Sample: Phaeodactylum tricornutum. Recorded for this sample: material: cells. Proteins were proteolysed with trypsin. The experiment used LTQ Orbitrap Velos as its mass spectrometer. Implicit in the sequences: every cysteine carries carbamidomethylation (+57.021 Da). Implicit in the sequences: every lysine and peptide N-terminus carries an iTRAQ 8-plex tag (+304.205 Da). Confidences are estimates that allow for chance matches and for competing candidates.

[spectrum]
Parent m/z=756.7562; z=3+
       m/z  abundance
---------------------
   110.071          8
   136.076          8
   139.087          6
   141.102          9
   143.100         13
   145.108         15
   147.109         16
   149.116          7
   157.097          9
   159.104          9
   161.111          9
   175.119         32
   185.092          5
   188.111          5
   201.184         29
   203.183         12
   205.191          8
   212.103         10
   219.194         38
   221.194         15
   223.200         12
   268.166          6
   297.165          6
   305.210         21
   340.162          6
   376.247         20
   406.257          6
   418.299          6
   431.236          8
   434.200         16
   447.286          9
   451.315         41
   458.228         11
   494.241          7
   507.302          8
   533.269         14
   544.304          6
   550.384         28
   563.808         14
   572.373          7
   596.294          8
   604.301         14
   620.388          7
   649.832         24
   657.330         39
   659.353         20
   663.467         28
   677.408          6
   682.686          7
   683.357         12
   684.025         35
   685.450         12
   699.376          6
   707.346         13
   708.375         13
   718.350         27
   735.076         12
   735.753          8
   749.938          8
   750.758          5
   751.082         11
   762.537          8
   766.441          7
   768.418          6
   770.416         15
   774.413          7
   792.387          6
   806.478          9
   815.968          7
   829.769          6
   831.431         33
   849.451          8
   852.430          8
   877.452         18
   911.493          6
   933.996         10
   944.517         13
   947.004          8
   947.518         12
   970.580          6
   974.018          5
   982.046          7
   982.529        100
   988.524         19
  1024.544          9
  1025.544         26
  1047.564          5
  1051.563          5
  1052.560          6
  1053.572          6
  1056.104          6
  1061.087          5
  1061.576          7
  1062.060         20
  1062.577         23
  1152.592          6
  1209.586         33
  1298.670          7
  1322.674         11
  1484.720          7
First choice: AAFEELTKLPEAQGR, 90%
Formula: C87[13C]14H166N26[15N]2O30
Theoretical neutral mass: 2267.2735 Da
Mass error: -11.8 ppm
Backbone bonds with an ion: 7 of 14
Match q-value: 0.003
Interpreted peaks: 657.33 y6, 175.12 y1, 305.21 tag ion, 376.25 b1, 770.42 y7, 947.52 b6-H2O, 751.08 precursor-NH3³⁺, 447.29 b2, 806.48 b9²⁺, 749.94 b8²⁺, 852.43 b5, 947.00 y14²⁺, 431.24 y4, 911.49 y13²⁺, 750.76 precursor-H2O³⁺